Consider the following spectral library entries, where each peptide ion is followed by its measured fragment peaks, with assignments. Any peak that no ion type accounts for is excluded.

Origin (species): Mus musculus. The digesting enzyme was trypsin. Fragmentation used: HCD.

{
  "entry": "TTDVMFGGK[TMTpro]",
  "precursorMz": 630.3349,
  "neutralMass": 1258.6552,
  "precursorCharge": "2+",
  "peak_mz": [120.0809, 175.1078, 185.0921, 187.1078, 203.1027, 203.1212, 215.1028, 217.0820, 231.1164, 251.1214, 279.1165, 300.1191, 305.2142, 316.1503, 318.1296, 346.1433, 356.7198, 389.2032, 399.1876, 417.1981, 451.3206, 508.3422, 520.2444, 530.2283, 548.2389, 565.3625, 677.2968, 712.4307, 843.4722, 942.5411, 1057.5680],
  "int": [5, 6, 12, 12, 9, 3, 6, 3, 3, 5, 3, 25, 2, 5, 50, 4, 2, 18, 6, 21, 9, 24, 3, 5, 5, 95, 3, 100, 59, 5, 5],
  "ion": ["imm F", "a2", "b2-H2O", "int. DV-CO", "b2", "int. VM-CO", "int. DV", "int. TD", "int. VM", "int. MF-CO", "int. MF", "b3-H2O", "intact tag", "int. TDV", "b3", "int. DVM", "y4^2", "a4", "b4-H2O", "b4", "y1", "y2", "a5", "b5-H2O", "b5", "y3", "b6-H2O", "y4", "y5", "y6", "y7"]
}
Certainty: confident, 99%

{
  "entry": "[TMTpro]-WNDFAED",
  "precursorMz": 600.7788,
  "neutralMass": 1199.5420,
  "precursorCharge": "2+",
  "peak_mz": [120.0806, 173.0919, 191.1178, 201.0867, 219.1126, 230.0768, 245.0765, 263.0871, 305.2139, 316.1133, 334.1238, 491.2935, 605.3360, 703.3369, 720.3622, 839.4362, 850.4041, 867.4308, 910.4731, 938.4677],
  "int": [65, 8, 2, 14, 2, 2, 35, 4, 3, 2, 2, 8, 9, 2, 100, 8, 1, 35, 5, 28],
  "ion": ["imm F", "int. AE-CO", "int. FA-CO", "int. AE", "int. FA", "int. ND", "y2-H2O", "y2", "intact tag", "y3-H2O", "y3", "b1", "b2", "b3-NH3", "b3", "a4", "b4-NH3", "b4", "a5", "b5"]
}
Certainty: confident, 98%

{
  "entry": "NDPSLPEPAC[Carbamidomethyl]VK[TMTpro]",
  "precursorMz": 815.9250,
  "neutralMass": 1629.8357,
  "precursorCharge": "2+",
  "peak_mz": [157.0971, 167.0814, 169.0971, 185.0920, 199.1076, 202.0821, 227.1025, 230.0770, 280.1654, 298.1398, 298.1761, 327.1298, 329.1277, 395.1923, 396.1512, 397.1352, 414.1618, 451.3198, 499.2511, 509.2353, 524.2717, 527.2462, 550.3884, 552.8058, 609.3477, 654.2911, 701.3900, 710.4188, 781.4558, 878.5077, 989.5402, 1007.5510, 1104.6017, 1217.6897],
  "int": [4, 16, 2, 11, 4, 4, 8, 13, 16, 3, 4, 7, 5, 4, 15, 4, 5, 22, 3, 11, 3, 9, 13, 20, 5, 3, 10, 17, 7, 72, 3, 6, 100, 3],
  "ion": ["int. PS-CO", "int. PS-H2O", "int. PA", "int. PS", "int. PE-CO", "a2", "int. PE", "b2", "int. PSL-H2O", "int. EPA", "int. PSL", "b3", "int. PAC[Carbamidomethyl]", "int. PEPA", "b4-H2O", "b4-NH3", "b4", "y1", "a5", "b5-H2O", "int. PSLPE", "b5", "y2", "y7^2", "y8^2", "int. PEPAC[Carbamidomethyl]V", "y10^2", "y3", "y4", "y5", "y6-H2O", "y6", "y7", "y8"]
}
Certainty: confident, 99%

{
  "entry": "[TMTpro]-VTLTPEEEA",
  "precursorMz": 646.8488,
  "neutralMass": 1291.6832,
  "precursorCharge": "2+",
  "peak_mz": [199.1080, 201.0872, 219.0971, 227.1021, 241.0817, 259.0930, 305.2154, 328.1519, 356.1450, 404.2831, 485.1888, 505.3311, 574.2367, 618.4142, 691.4656, 701.4518, 719.4617, 945.5594, 1074.6039],
  "int": [17, 24, 6, 27, 15, 8, 7, 6, 33, 18, 20, 13, 12, 27, 8, 18, 100, 16, 7],
  "ion": ["int. TP", "y2-H2O", "y2", "int. PE", "int. EE-H2O", "int. EE", "intact tag", "int. TPE", "int. PEE", "b1", "int. PEEE", "b2", "y5", "b3", "a4", "b4-H2O", "b4", "b6", "b7"]
}
Certainty: confident, 99%

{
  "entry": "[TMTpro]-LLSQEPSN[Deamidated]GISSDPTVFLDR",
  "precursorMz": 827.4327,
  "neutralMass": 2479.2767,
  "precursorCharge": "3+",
  "peak_mz": [157.0971, 175.1189, 185.0918, 300.1192, 357.1400, 390.3033, 403.2302, 418.2983, 470.2244, 531.3825, 550.2983, 600.4037, 618.4141, 718.4763, 728.4615, 746.4726, 803.3891, 803.8917, 847.4658, 847.5214, 875.5153, 962.4927, 1049.5250, 1059.6002, 1136.5571, 1231.6489, 1249.6448, 1306.6646, 1421.6931, 1508.7252, 1605.7794, 1606.7820],
  "int": [7, 22, 6, 6, 11, 6, 5, 29, 8, 29, 20, 10, 16, 5, 7, 31, 8, 11, 90, 9, 100, 9, 16, 5, 55, 6, 7, 9, 10, 8, 9, 10],
  "ion": ["int. PS-CO", "y1", "int. PS", "int. PSN[Deamidated]", "int. PSN[Deamidated]G", "a1", "y3", "b1", "int. PSN[Deamidated]GI", "b2", "y4", "b3-H2O", "b3", "a4", "b4-H2O", "b4", "y15^2", "y15^2 M+1", "y7", "a5", "b5", "y8", "y9", "b7", "y10", "b9", "y11", "y12", "y13", "y14", "y15", "y15 M+1"]
}
Certainty: confident, 99%